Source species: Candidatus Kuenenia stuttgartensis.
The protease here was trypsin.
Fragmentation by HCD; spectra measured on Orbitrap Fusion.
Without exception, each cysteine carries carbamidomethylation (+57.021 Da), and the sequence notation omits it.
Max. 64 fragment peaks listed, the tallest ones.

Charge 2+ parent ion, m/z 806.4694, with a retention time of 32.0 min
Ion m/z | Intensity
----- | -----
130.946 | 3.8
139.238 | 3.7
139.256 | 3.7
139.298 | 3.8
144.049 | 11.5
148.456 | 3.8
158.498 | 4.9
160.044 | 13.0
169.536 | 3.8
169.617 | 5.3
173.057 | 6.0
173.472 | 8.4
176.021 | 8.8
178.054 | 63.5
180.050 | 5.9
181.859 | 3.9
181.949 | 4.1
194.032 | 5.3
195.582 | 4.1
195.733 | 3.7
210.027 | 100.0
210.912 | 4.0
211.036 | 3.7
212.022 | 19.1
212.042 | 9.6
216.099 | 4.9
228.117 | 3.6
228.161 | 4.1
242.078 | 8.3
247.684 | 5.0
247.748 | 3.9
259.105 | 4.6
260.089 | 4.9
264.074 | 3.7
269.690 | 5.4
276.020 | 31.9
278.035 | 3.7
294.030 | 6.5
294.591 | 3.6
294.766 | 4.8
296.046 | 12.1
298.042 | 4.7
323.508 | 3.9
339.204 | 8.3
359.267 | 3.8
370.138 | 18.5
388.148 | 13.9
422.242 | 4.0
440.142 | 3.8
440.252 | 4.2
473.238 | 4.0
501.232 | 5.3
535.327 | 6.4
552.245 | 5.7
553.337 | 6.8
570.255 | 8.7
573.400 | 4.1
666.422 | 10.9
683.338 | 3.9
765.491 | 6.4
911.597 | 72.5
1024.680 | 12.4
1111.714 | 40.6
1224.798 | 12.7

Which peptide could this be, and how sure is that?
#1 DGSQISIPLQTILVK | high, 99%

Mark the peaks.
{"173.057": "b2", "242.078": "b3-H2O", "260.089": "b3", "339.204": "int PLQ", "359.267": "y3", "370.138": "b4-H2O", "388.148": "b4", "440.252": "int PLQT", "473.238": "a5", "501.232": "b5", "553.337": "int PLQTI", "570.255": "b6-H2O", "573.400": "y5", "666.422": "int PLQTIL", "683.338": "b7-H2O", "911.597": "y8", "1024.680": "y9", "1111.714": "y10", "1224.798": "y11"}